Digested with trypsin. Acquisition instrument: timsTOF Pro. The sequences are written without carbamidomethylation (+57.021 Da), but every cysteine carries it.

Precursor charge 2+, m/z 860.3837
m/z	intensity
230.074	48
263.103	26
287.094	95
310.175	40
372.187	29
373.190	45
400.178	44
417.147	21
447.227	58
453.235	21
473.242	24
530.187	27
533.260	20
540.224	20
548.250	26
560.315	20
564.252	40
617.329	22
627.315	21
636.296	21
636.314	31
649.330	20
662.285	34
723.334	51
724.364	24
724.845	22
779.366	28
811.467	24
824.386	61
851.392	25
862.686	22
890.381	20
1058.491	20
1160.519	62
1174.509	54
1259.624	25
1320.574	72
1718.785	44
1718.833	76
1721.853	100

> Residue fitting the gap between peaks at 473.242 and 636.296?
A gap of 163.054 fits tyrosine (Y), residue mass 163.063.

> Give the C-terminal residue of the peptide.
The residue is lysine (K).

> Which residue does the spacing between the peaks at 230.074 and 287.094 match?
With a residue mass of 57.021, glycine (G) matches the gap of 57.020.

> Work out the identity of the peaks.
| m/z | ion |
|---|---|
| 310.175 | y2 +YK |
| 473.242 | y3 +Y |
| 636.296 | y4 +Y |
| 723.334 | y5 +S |
| 824.386 | y6 +T |
| 1058.491 | y8 +YA |
| 1320.574 | y10 +FD |
| 230.074 | b2 +ND |
| 287.094 | b3 +G |
| 400.178 | b4 +I |
| 662.285 | b6 +FD |
| 372.187 | a4 |
| 851.392 | parent-H2O++ |

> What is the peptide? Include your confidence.
NDGIFDYATSYYYK
Confidence: almost certain, 99%
Other candidates: none

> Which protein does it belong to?
Carboxyl-terminal processing protease (SAMN05444388_108149, A0A1M5RHQ0), residues 404 to 417.

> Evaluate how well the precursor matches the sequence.
Against the calculated m/z of 860.3805, the error is +3.7 ppm.

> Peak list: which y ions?
y2, y3, y4, y5, y6, y8 and y10.

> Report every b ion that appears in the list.
b2, b3, b4 and b6.